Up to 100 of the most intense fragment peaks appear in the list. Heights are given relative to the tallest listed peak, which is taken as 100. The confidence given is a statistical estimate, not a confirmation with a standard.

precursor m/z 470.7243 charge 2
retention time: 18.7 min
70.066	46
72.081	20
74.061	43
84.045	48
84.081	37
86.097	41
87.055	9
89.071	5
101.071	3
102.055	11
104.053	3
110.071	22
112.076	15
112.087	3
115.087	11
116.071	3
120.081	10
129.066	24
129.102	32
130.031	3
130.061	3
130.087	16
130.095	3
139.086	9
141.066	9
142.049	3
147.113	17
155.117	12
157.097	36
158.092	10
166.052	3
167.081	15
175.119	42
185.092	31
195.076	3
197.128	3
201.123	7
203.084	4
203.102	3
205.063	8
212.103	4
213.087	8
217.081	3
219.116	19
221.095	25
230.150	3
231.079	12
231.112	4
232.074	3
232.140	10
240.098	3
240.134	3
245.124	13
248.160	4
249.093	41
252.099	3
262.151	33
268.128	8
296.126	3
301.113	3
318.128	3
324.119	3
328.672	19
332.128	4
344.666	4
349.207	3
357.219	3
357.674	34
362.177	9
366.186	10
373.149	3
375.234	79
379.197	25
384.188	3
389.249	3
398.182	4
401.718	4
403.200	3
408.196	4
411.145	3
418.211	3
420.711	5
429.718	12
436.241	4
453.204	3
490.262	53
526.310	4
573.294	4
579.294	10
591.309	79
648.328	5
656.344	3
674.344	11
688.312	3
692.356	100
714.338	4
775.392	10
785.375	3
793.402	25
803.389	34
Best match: M(+15.99)TTTDLSR
Chance of being right: 0.99
Modifications: oxidation on M1 | Chemical formula: C36H65N11O16S | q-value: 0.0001 | Measured neutral mass: 939.434 Da | Residues whose order the peaks leave open: none
Identified fragments:
74.061	immonium T
86.097	immonium L/I
104.053	immonium M
112.087	immonium R-NH3
158.092	y1-NH3
175.119	y1
185.092	b2-CH4SO
201.123	int(LS)
203.102	int(TT)
217.081	int(TD)
221.095	a2
231.079	b2-H2O
245.124	y2-NH3
249.093	b2
262.151	y2
318.128	int(TTD)
332.128	b3-H2O
375.234	y3
490.262	y4
573.294	y5-H2O
591.309	y5
674.344	y6-H2O
692.356	y6
775.392	y7-H2O
793.402	y7

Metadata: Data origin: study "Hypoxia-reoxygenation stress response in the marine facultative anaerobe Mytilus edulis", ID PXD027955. The origin of the sample is Mytilus edulis. Experimental condition: material: digestive gland mitochondria; extract: phosphoprotein enrichment; treatment: hypoxia-reoxygenation (10 min anoxia, 15 min reoxygenation). Proteins were subjected to digestion with trypsin. The mass spectrometer was Q Exactive.